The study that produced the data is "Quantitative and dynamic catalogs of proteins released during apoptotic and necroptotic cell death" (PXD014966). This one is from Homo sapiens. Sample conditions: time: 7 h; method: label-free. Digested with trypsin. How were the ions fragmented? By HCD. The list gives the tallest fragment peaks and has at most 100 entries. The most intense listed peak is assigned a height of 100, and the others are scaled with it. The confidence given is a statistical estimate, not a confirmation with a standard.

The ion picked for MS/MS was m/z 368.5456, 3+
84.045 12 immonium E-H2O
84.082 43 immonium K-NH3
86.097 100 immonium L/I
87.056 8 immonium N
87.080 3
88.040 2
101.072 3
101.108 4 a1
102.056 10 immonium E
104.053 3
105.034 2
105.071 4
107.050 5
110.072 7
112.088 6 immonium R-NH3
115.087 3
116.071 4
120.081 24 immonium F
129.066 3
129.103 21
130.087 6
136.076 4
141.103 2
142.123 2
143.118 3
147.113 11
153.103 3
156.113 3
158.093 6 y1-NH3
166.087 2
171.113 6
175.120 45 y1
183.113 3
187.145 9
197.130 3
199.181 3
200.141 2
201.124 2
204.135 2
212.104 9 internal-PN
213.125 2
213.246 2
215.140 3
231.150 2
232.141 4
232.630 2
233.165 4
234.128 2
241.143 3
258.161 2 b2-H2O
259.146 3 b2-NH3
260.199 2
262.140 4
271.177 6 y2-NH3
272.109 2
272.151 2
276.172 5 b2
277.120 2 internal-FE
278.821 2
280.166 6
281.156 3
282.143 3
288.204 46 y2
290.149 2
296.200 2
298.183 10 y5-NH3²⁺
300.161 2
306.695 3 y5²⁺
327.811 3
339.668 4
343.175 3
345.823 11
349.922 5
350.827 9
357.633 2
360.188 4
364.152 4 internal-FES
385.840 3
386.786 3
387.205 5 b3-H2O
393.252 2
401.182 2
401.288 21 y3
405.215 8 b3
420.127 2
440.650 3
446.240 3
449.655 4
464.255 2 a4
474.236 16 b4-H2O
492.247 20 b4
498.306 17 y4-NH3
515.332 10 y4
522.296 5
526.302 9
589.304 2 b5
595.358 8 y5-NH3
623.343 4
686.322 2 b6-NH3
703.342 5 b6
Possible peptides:
- KFESPNILR | confident, 99%
Mass error: +1.3 ppm | Share of listed intensity explained: 64% | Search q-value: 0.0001 | From protein: Mixed lineage kinase domain-like protein (MLKL, Q8NB16) | Location: 256-264 | Taxon: Homo sapiens